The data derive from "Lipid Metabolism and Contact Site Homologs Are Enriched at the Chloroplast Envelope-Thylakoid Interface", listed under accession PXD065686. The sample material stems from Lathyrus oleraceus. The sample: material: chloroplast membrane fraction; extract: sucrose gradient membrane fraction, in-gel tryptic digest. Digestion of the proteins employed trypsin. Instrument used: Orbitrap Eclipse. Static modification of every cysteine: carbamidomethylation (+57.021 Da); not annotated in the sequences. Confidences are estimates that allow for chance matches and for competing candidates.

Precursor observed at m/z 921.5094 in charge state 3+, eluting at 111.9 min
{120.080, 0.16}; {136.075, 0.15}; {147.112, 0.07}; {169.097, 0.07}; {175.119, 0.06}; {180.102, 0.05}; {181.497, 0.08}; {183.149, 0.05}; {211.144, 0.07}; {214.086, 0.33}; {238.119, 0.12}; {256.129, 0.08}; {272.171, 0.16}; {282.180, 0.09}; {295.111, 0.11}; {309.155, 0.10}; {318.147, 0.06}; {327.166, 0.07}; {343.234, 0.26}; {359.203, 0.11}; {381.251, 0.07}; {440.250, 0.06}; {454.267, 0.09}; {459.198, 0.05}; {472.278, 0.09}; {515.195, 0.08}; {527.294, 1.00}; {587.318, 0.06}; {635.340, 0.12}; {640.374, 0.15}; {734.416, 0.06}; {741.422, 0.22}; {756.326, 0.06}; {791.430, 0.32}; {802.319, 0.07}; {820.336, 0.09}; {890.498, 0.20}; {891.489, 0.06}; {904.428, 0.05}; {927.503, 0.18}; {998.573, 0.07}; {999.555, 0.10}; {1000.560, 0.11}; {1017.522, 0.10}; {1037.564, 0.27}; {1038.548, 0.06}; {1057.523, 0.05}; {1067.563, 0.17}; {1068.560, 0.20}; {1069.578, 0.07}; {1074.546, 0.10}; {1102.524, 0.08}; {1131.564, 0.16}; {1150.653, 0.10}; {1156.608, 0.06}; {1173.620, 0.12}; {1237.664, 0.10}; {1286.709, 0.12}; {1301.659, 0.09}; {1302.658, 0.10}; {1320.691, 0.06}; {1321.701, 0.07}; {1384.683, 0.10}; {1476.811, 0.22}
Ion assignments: y1 +K = 147.112 | y3 +PV = 343.234 | y4 +E = 472.278 | y5 +Y = 635.340 | y6 +V = 734.416 | y7 +G = 791.430 | y8 +V = 890.498 | y9 +F = 1037.564 | y10 +L = 1150.653 | y14 = 1476.811 | b11 = 1017.522 | b12 +G = 1074.546 | b13 +V = 1173.620 | b14 +L = 1286.709 | y4-H2O = 454.267 | b12-NH3 = 1057.523 | b13-NH3 = 1156.608 | internal PAS-H2O = 238.119 | internal PAS = 256.129 | internal LPA = 282.180 | internal PASA = 327.166 | internal VLPA = 381.251 | internal PASAL = 440.250 | internal PASALF = 587.318 | imm F = 120.080 | imm Y = 136.075
Proposed peptide: GLYSGLAGNLAGVLPASALFVGVYEPVK
Estimated confidence: probable
Share of listed intensity explained: 40%
Bond coverage: 13 of 27
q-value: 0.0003
Protein: S-adenosylmethionine carrier 1 (KIW84_071365, A0A9D4ZUQ4)
Residues: 90-117
Organism: Pisum sativum
Observed mass: 2761.506 Da